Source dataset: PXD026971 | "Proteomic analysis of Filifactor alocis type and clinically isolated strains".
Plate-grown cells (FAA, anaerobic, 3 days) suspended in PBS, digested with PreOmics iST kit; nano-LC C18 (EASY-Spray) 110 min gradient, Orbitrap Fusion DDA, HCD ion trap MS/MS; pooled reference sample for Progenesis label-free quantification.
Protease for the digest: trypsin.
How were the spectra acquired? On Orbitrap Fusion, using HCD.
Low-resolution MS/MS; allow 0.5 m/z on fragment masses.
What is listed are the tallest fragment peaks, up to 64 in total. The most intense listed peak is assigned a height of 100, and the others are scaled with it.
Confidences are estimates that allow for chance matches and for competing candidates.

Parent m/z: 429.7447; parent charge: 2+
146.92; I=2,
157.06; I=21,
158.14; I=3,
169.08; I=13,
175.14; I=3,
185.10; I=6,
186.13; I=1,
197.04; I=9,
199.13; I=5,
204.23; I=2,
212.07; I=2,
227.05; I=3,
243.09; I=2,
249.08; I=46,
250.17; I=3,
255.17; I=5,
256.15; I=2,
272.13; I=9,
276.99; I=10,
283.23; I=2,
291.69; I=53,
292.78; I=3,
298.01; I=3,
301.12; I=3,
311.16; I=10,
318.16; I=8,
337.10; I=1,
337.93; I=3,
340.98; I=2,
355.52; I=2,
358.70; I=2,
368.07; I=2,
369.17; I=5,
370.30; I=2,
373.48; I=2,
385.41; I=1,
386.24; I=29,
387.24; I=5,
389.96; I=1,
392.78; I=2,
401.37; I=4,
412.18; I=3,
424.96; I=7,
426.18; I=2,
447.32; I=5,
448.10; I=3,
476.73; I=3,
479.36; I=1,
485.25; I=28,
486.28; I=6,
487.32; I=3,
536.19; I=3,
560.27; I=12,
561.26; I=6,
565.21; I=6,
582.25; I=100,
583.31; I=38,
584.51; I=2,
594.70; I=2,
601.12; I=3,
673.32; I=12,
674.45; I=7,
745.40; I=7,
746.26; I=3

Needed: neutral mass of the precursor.
Subtract 1.00728 from the m/z and multiply the result by 2: 857.475 Da.

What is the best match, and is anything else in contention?
IYPVNPR
Chance of being right: 99%
Could also be: n/a

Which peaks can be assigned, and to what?
157.06 y1-H2O; 175.14 y1; 249.08 a2; 255.17 y2-NH3; 272.13 y2; 276.99 b2; 291.69 y5²⁺; 369.17 y3-NH3; 386.24 y3; 387.24 y3 iso1; 485.25 y4; 486.28 y4 iso1; 582.25 y5; 583.31 y5 iso1; 745.40 y6; 746.26 y6 iso1

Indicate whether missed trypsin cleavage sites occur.
None present.

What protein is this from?
CoA binding domain protein (HMPREF0389_00226, D6GRM0), residues 52 to 58.

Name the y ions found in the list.
y1, y2, y3, y4, y5 and y6.

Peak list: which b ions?
b2.